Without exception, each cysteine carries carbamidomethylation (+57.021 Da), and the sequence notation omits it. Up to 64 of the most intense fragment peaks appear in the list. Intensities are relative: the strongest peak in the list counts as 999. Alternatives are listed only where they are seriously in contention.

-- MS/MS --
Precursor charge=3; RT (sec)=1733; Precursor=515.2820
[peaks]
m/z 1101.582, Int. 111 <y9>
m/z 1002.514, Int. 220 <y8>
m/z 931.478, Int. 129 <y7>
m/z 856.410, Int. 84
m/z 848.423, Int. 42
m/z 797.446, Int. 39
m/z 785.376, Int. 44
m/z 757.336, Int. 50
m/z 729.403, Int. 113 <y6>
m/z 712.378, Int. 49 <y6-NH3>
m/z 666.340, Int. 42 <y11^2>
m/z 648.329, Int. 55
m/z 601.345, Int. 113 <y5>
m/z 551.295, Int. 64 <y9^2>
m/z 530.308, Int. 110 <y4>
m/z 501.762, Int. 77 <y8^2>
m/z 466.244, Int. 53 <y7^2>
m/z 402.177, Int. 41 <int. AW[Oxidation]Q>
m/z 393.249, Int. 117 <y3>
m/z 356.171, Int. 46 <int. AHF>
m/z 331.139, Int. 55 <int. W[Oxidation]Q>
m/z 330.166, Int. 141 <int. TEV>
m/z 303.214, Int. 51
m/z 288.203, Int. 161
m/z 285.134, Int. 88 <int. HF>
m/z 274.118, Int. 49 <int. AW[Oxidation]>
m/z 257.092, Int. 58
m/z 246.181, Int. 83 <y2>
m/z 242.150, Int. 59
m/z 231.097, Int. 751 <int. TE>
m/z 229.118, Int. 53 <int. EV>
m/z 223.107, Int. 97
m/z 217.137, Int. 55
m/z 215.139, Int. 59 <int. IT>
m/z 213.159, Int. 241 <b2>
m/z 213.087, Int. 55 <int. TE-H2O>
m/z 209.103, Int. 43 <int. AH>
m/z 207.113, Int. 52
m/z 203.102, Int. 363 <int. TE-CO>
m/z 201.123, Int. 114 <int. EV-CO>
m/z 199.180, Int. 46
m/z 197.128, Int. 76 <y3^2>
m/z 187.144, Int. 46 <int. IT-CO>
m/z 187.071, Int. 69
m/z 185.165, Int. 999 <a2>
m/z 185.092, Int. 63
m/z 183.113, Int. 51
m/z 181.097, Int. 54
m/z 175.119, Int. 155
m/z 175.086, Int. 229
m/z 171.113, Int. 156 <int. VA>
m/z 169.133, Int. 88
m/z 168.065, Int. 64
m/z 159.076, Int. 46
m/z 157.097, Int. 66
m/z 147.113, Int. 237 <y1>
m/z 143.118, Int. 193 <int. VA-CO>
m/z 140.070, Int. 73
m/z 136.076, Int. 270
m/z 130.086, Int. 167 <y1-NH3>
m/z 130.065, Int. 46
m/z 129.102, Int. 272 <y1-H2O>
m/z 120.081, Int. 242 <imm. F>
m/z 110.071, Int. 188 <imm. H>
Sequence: VITEVAW[Oxidation]QAHFVK
Confidence in the match: highly likely, 90%
Modifications: oxidation on W7
Molecular formula: C73H110N18O19
Intensity explained: 73%
Cleavages seen: 10 of 12
From protein: Phosphoenolpyruvate carboxykinase (ATP) (pckA, B6EGP7)
Species: Aliivibrio salmonicida

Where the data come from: Sample organism: Aliivibrio salmonicida LFI1238. Recorded for this sample: strain: LFI1238; medium: minimal medium with 1% beta-chitin as sole carbon source; time: mid-exponential phase. Enzyme: trypsin. MS2 spectra: HCD, acquired on Q Exactive.